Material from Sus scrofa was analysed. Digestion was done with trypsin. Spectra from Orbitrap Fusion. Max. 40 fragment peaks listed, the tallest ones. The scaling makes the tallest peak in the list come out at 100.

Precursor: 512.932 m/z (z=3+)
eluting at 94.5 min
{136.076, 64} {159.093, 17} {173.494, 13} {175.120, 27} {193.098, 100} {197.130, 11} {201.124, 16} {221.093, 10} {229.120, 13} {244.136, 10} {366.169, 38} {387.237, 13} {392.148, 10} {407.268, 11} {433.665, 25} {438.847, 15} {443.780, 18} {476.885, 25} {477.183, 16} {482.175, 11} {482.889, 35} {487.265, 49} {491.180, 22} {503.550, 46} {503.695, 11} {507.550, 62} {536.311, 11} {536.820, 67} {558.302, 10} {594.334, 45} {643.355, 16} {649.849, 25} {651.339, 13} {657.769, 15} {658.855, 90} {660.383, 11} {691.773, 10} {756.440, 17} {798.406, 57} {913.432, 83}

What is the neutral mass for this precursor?
Result 1535.774 Da; calc: (m/z − 1.00728) × 3.

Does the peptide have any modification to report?
None.

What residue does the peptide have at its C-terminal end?
Arginine, written R.

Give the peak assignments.
175.120 is y1, 660.383 is y5, 387.237 is y6++, 443.780 is y7++, 536.820 is y8++, 594.334 is y9++, 658.855 is y10++, 221.093 is b2, 643.355 is y5-NH3, 756.440 is y6-NH3, 649.849 is y10-H2O++, 193.098 is a2, 201.124 is int(LS), 136.076 is imm. Y, 159.093 is imm. W

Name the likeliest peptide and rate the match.
#1 GYEDWLLSEIRR [near certain, 99%]

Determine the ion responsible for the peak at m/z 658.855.
Identity of m/z 658.855: y10++ - the last 10 residues (EDWLLSEIRR), charge 2+.

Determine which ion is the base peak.
Ion: a2. m/z: 193.098. Corresponds to the first 2 residues (GY), charge 1+, minus CO.

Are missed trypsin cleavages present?
Missed after R11; count 1.